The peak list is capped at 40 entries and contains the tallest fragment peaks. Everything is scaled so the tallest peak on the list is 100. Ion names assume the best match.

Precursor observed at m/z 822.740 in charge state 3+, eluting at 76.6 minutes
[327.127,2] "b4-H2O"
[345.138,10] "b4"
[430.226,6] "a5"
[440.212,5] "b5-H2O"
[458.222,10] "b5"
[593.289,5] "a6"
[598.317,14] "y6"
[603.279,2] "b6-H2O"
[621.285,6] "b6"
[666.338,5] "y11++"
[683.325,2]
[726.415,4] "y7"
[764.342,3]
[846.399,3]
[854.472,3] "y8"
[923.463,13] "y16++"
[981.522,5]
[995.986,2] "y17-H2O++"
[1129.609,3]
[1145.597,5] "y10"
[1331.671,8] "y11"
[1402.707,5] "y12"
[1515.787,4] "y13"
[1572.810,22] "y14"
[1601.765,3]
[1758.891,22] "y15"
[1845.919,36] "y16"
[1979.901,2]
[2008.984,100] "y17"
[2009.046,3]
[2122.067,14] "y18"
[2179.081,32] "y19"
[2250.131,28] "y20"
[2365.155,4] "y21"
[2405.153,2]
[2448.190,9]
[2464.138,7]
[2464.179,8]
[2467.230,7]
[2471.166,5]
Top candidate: TDAGIYSWGLAWYQQKPGEAPK
Match confidence: almost certain, 99%
Could also be: none
PTMs: none; Molecular formula: C115H164N28O33; Theoretical neutral mass: 2465.2016 Da; Explained intensity: 86%; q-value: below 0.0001; Protein match: Ig-like domain-containing protein (A0A8C2C616)

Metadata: Cleavage enzyme: trypsin. The data come from timsTOF Pro.